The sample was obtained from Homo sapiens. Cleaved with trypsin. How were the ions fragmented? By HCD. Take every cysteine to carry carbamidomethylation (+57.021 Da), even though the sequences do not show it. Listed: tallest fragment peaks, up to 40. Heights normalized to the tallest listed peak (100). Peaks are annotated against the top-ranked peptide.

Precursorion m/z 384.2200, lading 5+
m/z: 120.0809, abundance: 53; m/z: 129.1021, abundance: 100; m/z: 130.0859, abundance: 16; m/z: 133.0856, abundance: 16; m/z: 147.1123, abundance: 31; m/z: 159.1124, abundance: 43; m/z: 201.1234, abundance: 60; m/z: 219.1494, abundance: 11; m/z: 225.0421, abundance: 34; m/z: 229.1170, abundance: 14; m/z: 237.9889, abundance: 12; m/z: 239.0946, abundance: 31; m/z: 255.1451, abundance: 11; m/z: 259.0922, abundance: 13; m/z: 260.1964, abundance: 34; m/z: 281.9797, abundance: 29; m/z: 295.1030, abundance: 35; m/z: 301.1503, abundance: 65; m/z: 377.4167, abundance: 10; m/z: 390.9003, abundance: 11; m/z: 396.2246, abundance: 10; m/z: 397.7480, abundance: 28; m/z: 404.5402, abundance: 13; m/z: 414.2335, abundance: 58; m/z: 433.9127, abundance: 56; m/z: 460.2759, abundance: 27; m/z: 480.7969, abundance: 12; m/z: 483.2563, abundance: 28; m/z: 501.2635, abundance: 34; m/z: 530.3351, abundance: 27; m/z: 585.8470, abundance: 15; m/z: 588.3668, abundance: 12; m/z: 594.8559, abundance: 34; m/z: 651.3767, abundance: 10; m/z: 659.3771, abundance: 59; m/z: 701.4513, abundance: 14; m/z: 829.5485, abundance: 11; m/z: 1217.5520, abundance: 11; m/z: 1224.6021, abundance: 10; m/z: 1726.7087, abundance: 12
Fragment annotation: 147.1123 [y1 +K], 260.1964 [y2 +I], 460.2759 [y4 +AE], 588.3668 [y5 +K], 701.4513 [y6 +I], 829.5485 [y7 +K], 480.7969 [y8^2 +M], 530.3351 [y9^2 +V], 594.8559 [y10^2 +E], 659.3771 [y11^2 +E], 301.1503 [b3 +KGD], 414.2335 [b4 +L], 501.2635 [b5 +S], 129.1021 [y1-18], 130.0859 [y1-17], 585.8470 [y10-18^2], 396.2246 [b4-18], 483.2563 [b5-18], 201.1234 [internal-LS], 229.1170 [internal-DL], 259.0922 [internal-EE]
Ranked matches:
1. KGDLSVEEVMKIKAEIK (confidence 99%)
Modifications: none | Formula: C84H149N21O27S | Precursor error: -0.8 ppm | Backbone bonds with an ion: 13 of 16 | Organism: Homo sapiens